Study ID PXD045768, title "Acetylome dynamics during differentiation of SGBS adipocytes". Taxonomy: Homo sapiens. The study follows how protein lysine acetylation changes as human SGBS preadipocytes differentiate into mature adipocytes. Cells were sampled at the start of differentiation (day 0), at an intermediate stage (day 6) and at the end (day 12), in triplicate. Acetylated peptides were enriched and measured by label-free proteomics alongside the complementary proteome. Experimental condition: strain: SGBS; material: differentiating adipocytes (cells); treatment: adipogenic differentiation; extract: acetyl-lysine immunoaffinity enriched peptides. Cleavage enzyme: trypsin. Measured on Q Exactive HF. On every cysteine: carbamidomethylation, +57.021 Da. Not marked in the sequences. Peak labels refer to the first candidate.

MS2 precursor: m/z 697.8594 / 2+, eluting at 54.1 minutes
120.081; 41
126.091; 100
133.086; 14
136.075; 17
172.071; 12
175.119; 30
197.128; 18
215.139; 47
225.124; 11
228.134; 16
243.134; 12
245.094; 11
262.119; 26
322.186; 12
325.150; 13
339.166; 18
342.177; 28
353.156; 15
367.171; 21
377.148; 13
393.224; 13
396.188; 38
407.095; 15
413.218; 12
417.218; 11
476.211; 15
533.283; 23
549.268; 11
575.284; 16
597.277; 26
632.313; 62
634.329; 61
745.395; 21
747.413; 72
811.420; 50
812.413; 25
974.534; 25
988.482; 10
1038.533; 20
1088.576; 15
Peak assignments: 175.119 y1 +R, 322.186 y2 +F, 393.224 y3 +A, 597.277 y5 +GM[Oxidation], 811.420 y7 +LT, 1038.533 y9 +GK[Acetyl], 243.134 b2 +EL, 533.283 y5-64, 634.329 y6-64, 747.413 y7-64, 974.534 y9-64, 1088.576 y10-64, 225.124 b2-18, 339.166 b3-18, 396.188 b4-18, 215.139 a2, 342.177 internal-NGK[Acetyl], 377.148 internal-TGM[Oxidation]A, 120.081 imm F, 126.091 imm K(ac)-17
Assignment: ELNGK[Acetyl]LTGM[Oxidation]AFR
ID confidence: secure
Modifications: acetylation on K5 and oxidation on M9
Calculated monoisotopic mass: 1393.7024 Da
Mass error: +1.3 ppm
Intensity explained: 64%
Cleavages seen: 7 of 11
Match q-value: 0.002
Taxon: Homo sapiens
Neutral mass: 1393.704 Da
Stretches of unproven order: E1-L2, G4-K5, L6-T7, G8-M9